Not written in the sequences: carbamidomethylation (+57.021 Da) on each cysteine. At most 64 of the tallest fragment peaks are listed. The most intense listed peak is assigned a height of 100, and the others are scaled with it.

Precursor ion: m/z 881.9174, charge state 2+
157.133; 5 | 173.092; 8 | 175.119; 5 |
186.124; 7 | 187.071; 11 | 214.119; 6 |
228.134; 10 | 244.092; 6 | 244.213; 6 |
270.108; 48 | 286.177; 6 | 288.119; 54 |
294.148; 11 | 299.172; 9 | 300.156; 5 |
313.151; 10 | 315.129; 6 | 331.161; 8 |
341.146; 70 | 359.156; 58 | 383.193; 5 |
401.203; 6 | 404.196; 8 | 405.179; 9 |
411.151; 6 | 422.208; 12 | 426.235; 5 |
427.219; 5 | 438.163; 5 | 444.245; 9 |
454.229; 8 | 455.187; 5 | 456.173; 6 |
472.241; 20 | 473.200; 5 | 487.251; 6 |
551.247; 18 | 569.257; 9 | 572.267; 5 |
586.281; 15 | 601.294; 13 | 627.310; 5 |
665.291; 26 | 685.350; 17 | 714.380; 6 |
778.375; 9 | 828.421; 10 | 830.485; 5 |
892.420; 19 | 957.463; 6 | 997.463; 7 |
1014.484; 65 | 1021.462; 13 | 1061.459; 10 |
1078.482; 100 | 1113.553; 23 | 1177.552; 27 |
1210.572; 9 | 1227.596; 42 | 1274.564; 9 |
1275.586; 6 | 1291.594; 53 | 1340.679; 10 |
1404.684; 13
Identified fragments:
- y2, 294.148
- y3, 422.208
- y4, 551.247
- y5, 665.291
- y6, 778.375
- y7, 892.420
- y8, 1021.462
- y9, 1078.482
- y10, 1177.552
- y11, 1291.594
- y12, 1404.684
- b2, 187.071
- b3, 288.119
- b4, 359.156
- b5, 472.241
- b6, 586.281
- b7, 685.350
- y3-18, 404.196
- y3-17, 405.179
- y4-64, 487.251
- y5-64, 601.294
- y6-64, 714.380
- y7-64, 828.421
- y8-64, 957.463
- y9-64, 1014.484
- y9-17, 1061.459
- y10-64, 1113.553
- y11-64, 1227.596
- y11-17, 1274.564
- y12-64, 1340.679
- b3-18, 270.108
- b4-18, 341.146
- b5-18, 454.229
- b6-17, 569.257
- a4, 331.161
- a5, 444.245
- internal-TA, 173.092
- internal-NV-28, 186.124
- internal-NV, 214.119
- internal-IN, 228.134
- internal-EN, 244.092
- internal-TAI, 286.177
- internal-AIN, 299.172
- internal-DTAI, 401.203
Call: ADTAINVGENLNEQM[+15.9949]K (almost certain, 99%)
Formula: C71H119N21O29S; Calculated monoisotopic mass: 1761.8203 Da; Bonds covered: 13 of 15; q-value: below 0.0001; Protein's organism: Entamoeba histolytica; Measured neutral mass: 1761.820 Da; Stretches of unproven order: A1-D2, M15-K16

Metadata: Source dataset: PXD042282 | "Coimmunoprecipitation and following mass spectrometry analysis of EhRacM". The sample analysed here came from Entamoeba histolytica HM-1:IMSS. Recorded for this sample: strain: HM-1:IMSS; material: trophozoites; genotype: empty vector (pEhEx-HA mock); treatment: DSP crosslinking; medium: BIS medium; extract: anti-HA co-immunoprecipitation eluate. The digest was prepared with trypsin. MS/MS acquired on Orbitrap Fusion Lumos.